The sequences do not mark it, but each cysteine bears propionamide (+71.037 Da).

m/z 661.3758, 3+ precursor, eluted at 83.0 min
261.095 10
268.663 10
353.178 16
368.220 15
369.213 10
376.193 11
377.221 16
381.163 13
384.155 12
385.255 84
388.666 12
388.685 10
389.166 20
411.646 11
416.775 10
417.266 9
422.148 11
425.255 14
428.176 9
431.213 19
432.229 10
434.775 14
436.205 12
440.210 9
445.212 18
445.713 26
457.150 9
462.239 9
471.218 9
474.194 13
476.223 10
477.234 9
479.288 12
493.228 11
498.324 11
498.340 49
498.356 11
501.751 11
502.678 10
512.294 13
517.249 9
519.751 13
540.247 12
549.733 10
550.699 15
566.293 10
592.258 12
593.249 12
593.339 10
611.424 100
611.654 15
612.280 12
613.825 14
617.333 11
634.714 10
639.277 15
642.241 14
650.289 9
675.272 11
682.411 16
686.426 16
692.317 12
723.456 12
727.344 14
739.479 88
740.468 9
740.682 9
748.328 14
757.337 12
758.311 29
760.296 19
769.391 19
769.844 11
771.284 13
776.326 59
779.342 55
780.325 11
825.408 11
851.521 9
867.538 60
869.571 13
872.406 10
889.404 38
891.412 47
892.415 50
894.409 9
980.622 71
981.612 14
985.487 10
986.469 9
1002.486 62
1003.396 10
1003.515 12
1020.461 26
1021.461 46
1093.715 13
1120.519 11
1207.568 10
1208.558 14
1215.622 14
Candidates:
- CKEENTIILQQLLPLR (confidence 0.99)
Calculated mass: 1981.1030 Da
Precursor mass error: +1.3 ppm
Explained intensity: 39%
Cleavages seen: 9 of 15
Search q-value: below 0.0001
Source protein: Neurolysin, mitochondrial (NLN, Q9BYT8)
Protein positions: 272-287
Species: Homo sapiens
Precursor neutral mass: 1981.106 Da
Order taken from the database: C1-N5, P14-R16
Annotated peaks:
385.255 → y3
498.340 → y4
611.424 → y5
739.479 → y6
867.538 → y7
980.622 → y8
1093.715 → y9
675.272 → b5
776.326 → b6
388.666 → b6^2
889.404 → b7
445.212 → b7^2
1002.486 → b8
501.751 → b8^2
758.311 → b6-H2O
436.205 → b7-H2O^2
493.228 → b8-NH3^2
748.328 → a6

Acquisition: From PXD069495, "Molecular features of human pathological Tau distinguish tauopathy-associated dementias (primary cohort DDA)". The sample is from Homo sapiens. Sample conditions: material: cerebral cortex; clinical group: chronic traumatic encephalopathy; extract: sarkosyl-insoluble fraction. Cleavage enzyme: trypsin. Instrument used: timsTOF Pro.